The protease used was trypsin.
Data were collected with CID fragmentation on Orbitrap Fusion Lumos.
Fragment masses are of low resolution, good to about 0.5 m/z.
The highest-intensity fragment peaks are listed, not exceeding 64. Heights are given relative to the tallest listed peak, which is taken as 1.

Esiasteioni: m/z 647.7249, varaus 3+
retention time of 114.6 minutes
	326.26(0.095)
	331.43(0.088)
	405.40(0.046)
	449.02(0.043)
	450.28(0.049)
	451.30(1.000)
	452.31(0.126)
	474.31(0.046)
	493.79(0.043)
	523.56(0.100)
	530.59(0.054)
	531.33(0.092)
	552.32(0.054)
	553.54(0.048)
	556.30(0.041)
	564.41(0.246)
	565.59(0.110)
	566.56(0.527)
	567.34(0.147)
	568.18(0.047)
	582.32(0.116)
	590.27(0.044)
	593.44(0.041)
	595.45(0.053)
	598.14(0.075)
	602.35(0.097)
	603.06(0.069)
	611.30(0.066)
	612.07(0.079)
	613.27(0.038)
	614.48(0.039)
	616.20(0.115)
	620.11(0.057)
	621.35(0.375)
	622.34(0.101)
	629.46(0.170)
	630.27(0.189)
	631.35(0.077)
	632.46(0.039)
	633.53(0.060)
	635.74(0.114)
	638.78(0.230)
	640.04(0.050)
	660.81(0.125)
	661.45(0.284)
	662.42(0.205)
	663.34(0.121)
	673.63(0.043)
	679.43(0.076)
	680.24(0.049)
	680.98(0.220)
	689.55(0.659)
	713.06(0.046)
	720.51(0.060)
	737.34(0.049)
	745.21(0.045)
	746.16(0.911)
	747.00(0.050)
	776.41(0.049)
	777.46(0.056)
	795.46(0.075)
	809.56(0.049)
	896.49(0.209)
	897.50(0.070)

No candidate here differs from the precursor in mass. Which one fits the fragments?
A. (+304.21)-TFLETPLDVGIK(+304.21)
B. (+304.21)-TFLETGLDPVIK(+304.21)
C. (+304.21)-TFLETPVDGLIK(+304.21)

A

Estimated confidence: 99%
Interpreted peaks: 451.30 y1, 746.16 b11^2+, 689.55 b10^2+, 621.35 y3, 564.41 y2, 638.78 y9^2+, 896.49 b5, 629.46 y9-H2O^2+, 452.31 y1 M+1, 660.81 b9^2+, 565.59 y2 M+1, 622.34 y3 M+1, 523.56 y7^2+, 602.35 b8-H2O^2+, 795.46 b4, 897.50 b5 M+1, 720.51 y4, 777.46 b4-H2O